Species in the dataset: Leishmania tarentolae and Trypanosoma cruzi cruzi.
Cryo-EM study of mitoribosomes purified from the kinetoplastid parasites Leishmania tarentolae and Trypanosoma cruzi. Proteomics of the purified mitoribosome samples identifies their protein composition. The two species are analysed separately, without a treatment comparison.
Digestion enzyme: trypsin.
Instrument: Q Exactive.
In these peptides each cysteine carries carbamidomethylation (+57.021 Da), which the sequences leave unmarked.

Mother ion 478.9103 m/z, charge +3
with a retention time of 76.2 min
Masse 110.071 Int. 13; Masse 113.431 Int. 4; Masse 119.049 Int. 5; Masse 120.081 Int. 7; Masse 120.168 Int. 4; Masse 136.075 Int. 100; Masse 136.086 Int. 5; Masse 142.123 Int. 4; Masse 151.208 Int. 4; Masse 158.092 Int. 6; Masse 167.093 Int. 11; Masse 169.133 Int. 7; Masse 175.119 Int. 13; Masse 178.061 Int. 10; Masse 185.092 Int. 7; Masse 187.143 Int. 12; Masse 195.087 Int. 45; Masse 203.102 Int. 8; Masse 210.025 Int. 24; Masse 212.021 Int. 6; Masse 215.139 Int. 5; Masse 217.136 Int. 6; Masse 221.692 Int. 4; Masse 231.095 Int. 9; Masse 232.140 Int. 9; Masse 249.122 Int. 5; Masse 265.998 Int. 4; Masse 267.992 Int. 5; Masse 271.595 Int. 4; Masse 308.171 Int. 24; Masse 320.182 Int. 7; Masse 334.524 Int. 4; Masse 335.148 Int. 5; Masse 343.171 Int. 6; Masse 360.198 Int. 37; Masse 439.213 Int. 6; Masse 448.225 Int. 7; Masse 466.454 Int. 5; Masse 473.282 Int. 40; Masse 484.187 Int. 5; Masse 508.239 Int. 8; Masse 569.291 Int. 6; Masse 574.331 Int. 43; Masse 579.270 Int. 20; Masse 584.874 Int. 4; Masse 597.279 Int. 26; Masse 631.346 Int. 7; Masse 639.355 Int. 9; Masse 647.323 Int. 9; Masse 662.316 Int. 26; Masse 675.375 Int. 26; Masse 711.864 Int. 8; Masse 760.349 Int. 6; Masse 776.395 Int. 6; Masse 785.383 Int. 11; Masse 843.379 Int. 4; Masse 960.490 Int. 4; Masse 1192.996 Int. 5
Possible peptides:
* GHIMSAYTTLQGR | 99%
Elemental formula: C61H99N19O19S | Explained intensity: 66% | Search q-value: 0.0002 | Neutral mass: 1433.709 Da
Peak labels:
Masse 110.071 Int. 13 immonium H; Masse 113.431 Int. 4 unknown; Masse 119.049 Int. 5 unknown; Masse 120.081 Int. 7 unknown; Masse 120.168 Int. 4 unknown; Masse 136.075 Int. 100 immonium Y; Masse 136.086 Int. 5 unknown; Masse 142.123 Int. 4 unknown; Masse 151.208 Int. 4 unknown; Masse 158.092 Int. 6 y1-17; Masse 167.093 Int. 11 a2; Masse 169.133 Int. 7 unknown; Masse 175.119 Int. 13 y1; Masse 178.061 Int. 10 unknown; Masse 185.092 Int. 7 internal-TT-18; Masse 187.143 Int. 12 internal-TL-28; Masse 195.087 Int. 45 b2; Masse 203.102 Int. 8 internal-TT; Masse 210.025 Int. 24 unknown; Masse 212.021 Int. 6 unknown; Masse 215.139 Int. 5 internal-TL; Masse 217.136 Int. 6 unknown; Masse 221.692 Int. 4 unknown; Masse 231.095 Int. 9 unknown; Masse 232.140 Int. 9 y2; Masse 249.122 Int. 5 unknown; Masse 265.998 Int. 4 unknown; Masse 267.992 Int. 5 unknown; Masse 271.595 Int. 4 unknown; Masse 308.171 Int. 24 b3; Masse 320.182 Int. 7 unknown; Masse 334.524 Int. 4 unknown; Masse 335.148 Int. 5 unknown; Masse 343.171 Int. 6 y3-17; Masse 360.198 Int. 37 y3; Masse 439.213 Int. 6 b4; Masse 448.225 Int. 7 unknown; Masse 466.454 Int. 5 unknown; Masse 473.282 Int. 40 y4; Masse 484.187 Int. 5 unknown; Masse 508.239 Int. 8 b5-18; Masse 569.291 Int. 6 unknown; Masse 574.331 Int. 43 y5; Masse 579.270 Int. 20 b6-18; Masse 584.874 Int. 4 unknown; Masse 597.279 Int. 26 b6; Masse 631.346 Int. 7 unknown; Masse 639.355 Int. 9 unknown; Masse 647.323 Int. 9 unknown; Masse 662.316 Int. 26 unknown; Masse 675.375 Int. 26 y6; Masse 711.864 Int. 8 unknown; Masse 760.349 Int. 6 b7; Masse 776.395 Int. 6 unknown; Masse 785.383 Int. 11 unknown; Masse 843.379 Int. 4 b8-18; Masse 960.490 Int. 4 unknown; Masse 1192.996 Int. 5 unknown